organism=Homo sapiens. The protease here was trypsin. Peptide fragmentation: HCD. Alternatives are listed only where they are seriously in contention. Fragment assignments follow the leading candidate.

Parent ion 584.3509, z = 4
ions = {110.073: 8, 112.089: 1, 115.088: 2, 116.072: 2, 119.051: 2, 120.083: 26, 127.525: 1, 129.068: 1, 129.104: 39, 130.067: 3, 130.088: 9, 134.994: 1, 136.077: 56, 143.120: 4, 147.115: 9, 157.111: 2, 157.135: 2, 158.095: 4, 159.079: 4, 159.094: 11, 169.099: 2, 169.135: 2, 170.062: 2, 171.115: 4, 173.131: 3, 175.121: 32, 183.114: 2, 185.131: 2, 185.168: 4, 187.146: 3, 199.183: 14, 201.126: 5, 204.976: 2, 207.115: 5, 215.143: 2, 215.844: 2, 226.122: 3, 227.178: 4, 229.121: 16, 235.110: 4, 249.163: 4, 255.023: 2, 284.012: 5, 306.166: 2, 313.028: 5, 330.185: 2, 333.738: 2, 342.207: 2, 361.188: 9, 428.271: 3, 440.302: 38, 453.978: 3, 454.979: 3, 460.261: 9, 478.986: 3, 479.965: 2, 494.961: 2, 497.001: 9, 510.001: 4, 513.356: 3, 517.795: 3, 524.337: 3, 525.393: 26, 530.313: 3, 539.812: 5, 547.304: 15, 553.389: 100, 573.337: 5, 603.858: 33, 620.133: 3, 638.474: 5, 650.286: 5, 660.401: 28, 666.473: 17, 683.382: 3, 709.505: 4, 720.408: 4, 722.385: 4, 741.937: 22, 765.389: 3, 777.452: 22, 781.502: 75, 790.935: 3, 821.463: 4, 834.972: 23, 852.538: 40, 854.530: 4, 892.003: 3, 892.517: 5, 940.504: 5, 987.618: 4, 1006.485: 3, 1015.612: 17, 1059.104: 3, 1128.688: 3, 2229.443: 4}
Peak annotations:
175.121	y1 +R
361.188	y3 +GE
460.261	y4 +V
573.337	y5 +L
720.408	y6 +F
821.463	y7 +T
539.812	y9²⁺ +TR
603.858	y10²⁺ +K
660.401	y11²⁺ +L
741.937	y12²⁺ +Y
494.961	y12³⁺
777.452	y13²⁺ +A
834.972	y14²⁺ +D
440.302	b4
553.389	b5 +L
666.473	b6 +L
333.738	b6²⁺
781.502	b7 +D
852.538	b8 +A
1015.612	b9 +Y
1128.688	b10 +L
987.618	b17²⁺
157.111	y1-H2O
158.095	y1-NH3
525.393	a5
638.474	a6
143.120	internal LG-CO
171.115	internal LG
199.183	internal IL-CO
201.126	internal LD-CO
207.115	internal AY-CO
227.178	internal IL
229.121	internal LD
235.110	internal AY
342.207	internal LLD
112.089	immonium R-NH3
120.083	immonium F
136.077	immonium Y
Hits:
  RILGLLDAYLKTRTFLVGER, probability 99%
PTMs: none; Formula: C107H180N30O28; Calculated monoisotopic mass: 2333.3583 Da; Precursor mass error: +6.9 ppm; Backbone bonds with an ion: 14 of 19; Organism: Homo sapiens